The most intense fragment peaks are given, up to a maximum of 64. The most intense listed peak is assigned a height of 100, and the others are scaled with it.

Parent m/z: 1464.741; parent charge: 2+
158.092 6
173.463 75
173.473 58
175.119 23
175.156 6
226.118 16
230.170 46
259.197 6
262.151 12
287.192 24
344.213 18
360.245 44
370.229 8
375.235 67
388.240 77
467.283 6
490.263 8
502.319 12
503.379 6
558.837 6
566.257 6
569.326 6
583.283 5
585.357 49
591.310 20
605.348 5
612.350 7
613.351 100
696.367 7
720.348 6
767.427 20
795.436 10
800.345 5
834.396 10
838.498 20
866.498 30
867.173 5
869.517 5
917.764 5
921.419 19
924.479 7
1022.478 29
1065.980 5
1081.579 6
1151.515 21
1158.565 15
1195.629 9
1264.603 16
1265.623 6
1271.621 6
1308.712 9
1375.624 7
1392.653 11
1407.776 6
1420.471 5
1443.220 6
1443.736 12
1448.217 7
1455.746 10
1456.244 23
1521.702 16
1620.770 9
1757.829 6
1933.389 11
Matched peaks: y_1-17 = 158.092; y_1 = 175.119; internal-PQ = 226.118; cleaved tag = 230.170; a_1 = 259.197; y_2 = 262.151; b_1 = 287.192; a_2 = 360.245; b_2-18 = 370.229; y_3 = 375.235; b_2 = 388.240; b_3-18 = 467.283; y_4 = 490.263; internal-PGVSQN = 583.283; a_4 = 585.357; y_5 = 591.310; b_4 = 613.351; y_6 = 720.348; b_6 = 767.427; y_7 = 834.396; a_7 = 838.498; b_7 = 866.498; y_8 = 921.419; y_9 = 1022.478; b_9 = 1081.579; y_10 = 1151.515; y_21(2+) = 1158.565; b_10 = 1195.629; y_11 = 1264.603; b_11 = 1308.712; y_12-17 = 1375.624; y_12 = 1392.653; b_12 = 1407.776; precursor-18(2+) = 1455.746; precursor-18(2+) isotope = 1456.244; y_13 = 1521.702; y_14 = 1620.770
Matches:
1) (+229.16)-GTPQPGVSQNLVEQLETSNETDISR 99%
Calculated mass: 2927.4675 Da
Share of listed intensity explained: 72%
Precursor neutral mass: 2927.467 Da

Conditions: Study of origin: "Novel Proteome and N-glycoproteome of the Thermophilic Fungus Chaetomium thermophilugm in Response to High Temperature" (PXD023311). The sample analysed here came from Thermochaetoides thermophila. The sample: strain: CGMCC 3.17990; material: mycelium; medium: CCM medium; time: 3 days growth; temperature: 30, 50 and 55 °C mixed in one TMT set; fraction: 2. Digestion was done with trypsin. Tandem mass spectra were obtained on Q Exactive Plus by means of HCD fragmentation.